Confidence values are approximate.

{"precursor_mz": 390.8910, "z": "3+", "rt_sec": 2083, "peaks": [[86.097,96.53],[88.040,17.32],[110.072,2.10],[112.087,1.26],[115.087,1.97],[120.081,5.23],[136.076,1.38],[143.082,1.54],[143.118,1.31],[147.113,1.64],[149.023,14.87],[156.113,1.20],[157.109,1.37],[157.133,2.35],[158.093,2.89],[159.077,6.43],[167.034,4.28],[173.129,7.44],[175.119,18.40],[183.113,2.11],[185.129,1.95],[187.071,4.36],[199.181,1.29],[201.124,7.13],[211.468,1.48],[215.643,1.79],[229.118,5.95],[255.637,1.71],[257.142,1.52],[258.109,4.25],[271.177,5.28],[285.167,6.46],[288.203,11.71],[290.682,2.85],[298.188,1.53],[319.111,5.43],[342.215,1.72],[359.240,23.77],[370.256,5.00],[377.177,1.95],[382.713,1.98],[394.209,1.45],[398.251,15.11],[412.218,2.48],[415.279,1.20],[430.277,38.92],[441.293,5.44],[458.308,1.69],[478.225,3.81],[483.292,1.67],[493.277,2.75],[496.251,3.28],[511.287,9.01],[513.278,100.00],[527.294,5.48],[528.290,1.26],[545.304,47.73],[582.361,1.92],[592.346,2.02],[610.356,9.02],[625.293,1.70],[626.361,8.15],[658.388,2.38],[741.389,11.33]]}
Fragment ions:
y1: 175.119
y2: 288.203
y3: 359.240
y4: 430.277
y4^2+: 215.643
y5: 545.304
y6: 658.388
b3: 285.167
b4: 398.251
b5: 513.278
b5^2+: 257.142
b6: 626.361
b7: 741.389
y1-H2O: 157.109
y1-NH3: 158.093
y2-NH3: 271.177
y3-NH3: 342.215
y5-H2O: 527.294
b5-NH3: 496.251
a4: 370.256
int. AA-CO: 115.087
int. AA: 143.082
int. AL-CO: 157.133
int. DA-CO: 159.077
int. AL: 185.129
int. DA: 187.071
int. LD-CO: 201.124
int. LD: 229.118
int. DAA: 258.109
immonium L/I: 86.097
immonium D: 88.040
immonium R-NH3: 112.087
Shortlist:
#1 RAGLDIDAALR | 99%
Modified residues: none; Bond coverage: 8 of 10; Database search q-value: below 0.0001; Source protein: Uncharacterized protein (PHG316, Q7WX26); Location: 89-99; Stretches of unproven order: R1-G3

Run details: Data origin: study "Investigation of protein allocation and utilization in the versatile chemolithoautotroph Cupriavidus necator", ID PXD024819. In terms of species, the sample is from Cupriavidus necator H16. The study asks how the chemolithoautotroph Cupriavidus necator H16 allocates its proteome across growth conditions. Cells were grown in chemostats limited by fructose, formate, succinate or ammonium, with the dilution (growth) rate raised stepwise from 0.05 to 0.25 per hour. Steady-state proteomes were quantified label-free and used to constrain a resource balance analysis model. The sample: strain: H16 (DSM 428); genome: GCA_000009285.2; material: whole cells; setting: chemostat steady state; medium: minimal medium, ammonium limitation (fructose carbon source); dilution rate: 0.25 per hour. The sample was digested using trypsin. Run on Q Exactive HF, fragmented with HCD.